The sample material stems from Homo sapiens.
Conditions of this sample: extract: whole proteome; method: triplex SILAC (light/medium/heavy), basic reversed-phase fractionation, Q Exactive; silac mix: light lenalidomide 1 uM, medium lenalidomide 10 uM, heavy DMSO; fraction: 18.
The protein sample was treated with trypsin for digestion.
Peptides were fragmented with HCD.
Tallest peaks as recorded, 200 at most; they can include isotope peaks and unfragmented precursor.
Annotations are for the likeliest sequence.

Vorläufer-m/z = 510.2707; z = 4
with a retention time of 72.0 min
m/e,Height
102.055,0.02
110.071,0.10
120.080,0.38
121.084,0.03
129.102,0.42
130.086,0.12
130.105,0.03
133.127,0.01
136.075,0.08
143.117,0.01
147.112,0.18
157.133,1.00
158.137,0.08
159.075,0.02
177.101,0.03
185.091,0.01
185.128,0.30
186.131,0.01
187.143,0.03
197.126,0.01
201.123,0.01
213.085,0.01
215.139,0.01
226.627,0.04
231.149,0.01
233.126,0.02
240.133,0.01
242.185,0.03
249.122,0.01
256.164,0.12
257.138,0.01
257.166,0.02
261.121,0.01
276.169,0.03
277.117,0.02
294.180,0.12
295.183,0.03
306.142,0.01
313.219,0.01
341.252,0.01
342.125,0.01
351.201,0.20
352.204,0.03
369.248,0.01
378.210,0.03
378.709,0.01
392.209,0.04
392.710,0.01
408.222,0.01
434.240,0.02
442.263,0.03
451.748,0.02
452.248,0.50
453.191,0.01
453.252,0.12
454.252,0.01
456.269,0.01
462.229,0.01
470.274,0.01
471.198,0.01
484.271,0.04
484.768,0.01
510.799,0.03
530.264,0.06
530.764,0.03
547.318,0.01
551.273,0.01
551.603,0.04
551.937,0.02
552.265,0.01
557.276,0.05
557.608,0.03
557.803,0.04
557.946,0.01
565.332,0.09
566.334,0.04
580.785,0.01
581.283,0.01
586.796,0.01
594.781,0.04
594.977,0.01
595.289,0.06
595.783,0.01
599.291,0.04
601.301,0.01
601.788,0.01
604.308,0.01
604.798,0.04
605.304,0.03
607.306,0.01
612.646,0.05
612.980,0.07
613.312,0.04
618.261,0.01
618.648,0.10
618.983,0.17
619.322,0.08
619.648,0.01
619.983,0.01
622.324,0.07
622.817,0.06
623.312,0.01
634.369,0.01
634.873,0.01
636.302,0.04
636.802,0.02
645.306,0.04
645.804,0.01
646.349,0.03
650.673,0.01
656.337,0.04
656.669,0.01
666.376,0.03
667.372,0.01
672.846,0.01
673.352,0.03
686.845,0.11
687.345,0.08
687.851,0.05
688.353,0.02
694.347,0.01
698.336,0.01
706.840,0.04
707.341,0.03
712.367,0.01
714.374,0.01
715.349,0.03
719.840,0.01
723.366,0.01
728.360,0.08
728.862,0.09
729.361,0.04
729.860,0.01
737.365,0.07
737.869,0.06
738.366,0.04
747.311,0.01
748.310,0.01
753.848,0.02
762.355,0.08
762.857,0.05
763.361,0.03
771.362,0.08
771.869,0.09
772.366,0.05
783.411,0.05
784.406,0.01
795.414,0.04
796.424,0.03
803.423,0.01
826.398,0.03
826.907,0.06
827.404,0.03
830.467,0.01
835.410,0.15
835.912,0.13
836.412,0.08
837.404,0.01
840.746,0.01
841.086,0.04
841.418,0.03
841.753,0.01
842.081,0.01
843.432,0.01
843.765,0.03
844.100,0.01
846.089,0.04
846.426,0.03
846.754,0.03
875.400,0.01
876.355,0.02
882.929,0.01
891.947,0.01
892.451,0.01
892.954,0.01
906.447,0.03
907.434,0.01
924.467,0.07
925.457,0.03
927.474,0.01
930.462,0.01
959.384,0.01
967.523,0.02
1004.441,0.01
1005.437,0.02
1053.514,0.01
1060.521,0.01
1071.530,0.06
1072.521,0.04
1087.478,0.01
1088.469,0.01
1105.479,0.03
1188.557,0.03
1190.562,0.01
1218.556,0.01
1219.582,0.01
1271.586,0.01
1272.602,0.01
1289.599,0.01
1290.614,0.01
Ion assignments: 102.055 is Imm-E, 110.071 is Imm-H, 120.080 is Imm-F, 121.084 is Imm-F 13C, 129.102 is y1-H2O, 130.086 is y1-NH3, 130.105 is y1-H2O 13C, 147.112 is y1, 157.133 is a2, 158.137 is a2 13C, 159.075 is internal TG, 185.128 is b2, 186.131 is b2 13C, 187.143 is internal TL-CO, 197.126 is internal TL-H2O, 215.139 is internal TL, 226.627 is y4++, 242.185 is internal LK, 249.122 is internal FE-CO, 256.164 is b3, 257.166 is b3 13C, 276.169 is y2-H2O, 277.117 is internal FE, 294.180 is y2, 295.183 is y2 13C, 306.142 is internal TGF, 341.252 is a4, 351.201 is y3, 352.204 is y3 13C, 369.248 is b4, 434.240 is y4-H2O, 442.263 is internal ALKE, 452.248 is y4, 453.252 is y4 13C, 454.252 is y4 13C2, 462.229 is internal KEGF, 471.198 is internal EGFH, 484.271 is b9++, 484.768 is b9++ 13C, 547.318 is y5-H2O, 557.276 is y14+++, 557.608 is y14+++ 13C, 557.803 is b10++, 557.946 is y14+++ 13C2, 565.332 is y5, 566.334 is y5 13C, 604.798 is y10++, 605.304 is y10++ 13C, 618.648 is y16+++, 618.983 is y16+++ 13C, 619.322 is y16+++ 13C2, 622.324 is b11++, 656.337 is y17+++, 656.669 is y17+++ 13C, 666.376 is y6, 686.845 is b12++, 687.345 is b12++ 13C, 687.851 is b12++ 13C2, 688.353 is b12++ 13C3, 706.840 is y12++, 707.341 is y12++ 13C, 728.360 is b13-H2O++, 728.862 is b13-NH3++, 729.361 is b13-NH3++ 13C, 729.860 is b13-NH3++ 13C2, 737.365 is b13++, 737.869 is b13++ 13C, 738.366 is b13++ 13C2, 762.355 is y13-H2O++, 762.857 is y13-H2O++ 13C, 763.361 is y13-H2O++ 13C2, 771.362 is y13++, 771.869 is y13++ 13C, 772.366 is y13++ 13C2, 795.414 is y7, 796.424 is y7 13C, 826.398 is y14-H2O++, 826.907 is y14-H2O++ 13C, 827.404 is y14-H2O++ 13C2, 830.467 is b8, 835.410 is y14++, 835.912 is y14++ 13C, 836.412 is y14++ 13C2, 891.947 is y15++, 892.451 is y15++ 13C, 892.954 is y15++ 13C2, 906.447 is y8-H2O, 907.434 is y8-NH3, 924.467 is y8, 927.474 is y16++, 967.523 is b9, 1053.514 is y9-H2O, 1071.530 is y9
Ranked matches: {"AIALKEGFHFEETLTGFK": "99%"}
Mods: none | Mass error: -1.7 ppm | Cleavages seen: 16 of 17 | Taxon: Homo sapiens | Observed mass: 2037.054 Da